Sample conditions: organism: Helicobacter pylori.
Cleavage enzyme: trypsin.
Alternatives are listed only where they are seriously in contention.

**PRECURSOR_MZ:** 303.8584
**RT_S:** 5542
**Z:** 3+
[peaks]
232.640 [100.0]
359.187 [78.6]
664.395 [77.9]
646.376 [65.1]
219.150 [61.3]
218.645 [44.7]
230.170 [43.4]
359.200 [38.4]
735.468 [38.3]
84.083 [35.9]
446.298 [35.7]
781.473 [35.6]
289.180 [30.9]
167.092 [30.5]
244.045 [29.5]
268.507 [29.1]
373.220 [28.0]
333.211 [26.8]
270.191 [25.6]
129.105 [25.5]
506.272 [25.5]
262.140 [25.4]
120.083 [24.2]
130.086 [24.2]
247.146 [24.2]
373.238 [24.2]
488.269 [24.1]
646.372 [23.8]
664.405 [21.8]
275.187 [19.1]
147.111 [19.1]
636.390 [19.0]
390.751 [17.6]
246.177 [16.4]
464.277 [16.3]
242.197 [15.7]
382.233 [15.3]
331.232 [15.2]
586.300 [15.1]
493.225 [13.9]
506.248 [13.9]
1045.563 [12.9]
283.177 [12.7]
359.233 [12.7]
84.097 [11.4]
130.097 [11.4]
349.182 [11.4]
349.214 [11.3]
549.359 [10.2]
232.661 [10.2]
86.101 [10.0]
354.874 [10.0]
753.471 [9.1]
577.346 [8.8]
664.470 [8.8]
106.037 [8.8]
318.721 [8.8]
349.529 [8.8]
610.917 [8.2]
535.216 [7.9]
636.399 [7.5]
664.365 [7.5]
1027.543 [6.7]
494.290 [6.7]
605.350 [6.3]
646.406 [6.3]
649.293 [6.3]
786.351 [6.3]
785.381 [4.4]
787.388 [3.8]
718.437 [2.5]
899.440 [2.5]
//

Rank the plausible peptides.
#1 RLH[+57.0215]LSVK	probable

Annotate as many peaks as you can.
m/z 130.09: y1-NH3+
m/z 147.11: y1+
m/z 232.64: b3++
m/z 242.20: a2+
m/z 246.18: y2+
m/z 270.19: b2+
m/z 289.18: b4++
m/z 333.21: y3+
m/z 382.23: b6++
m/z 446.30: y4+
m/z 464.28: b3+
m/z 549.36: a4+
m/z 577.35: b4+
m/z 636.39: a5+
m/z 646.38: b5-H2O+
m/z 664.40: b5+
m/z 753.47: y6+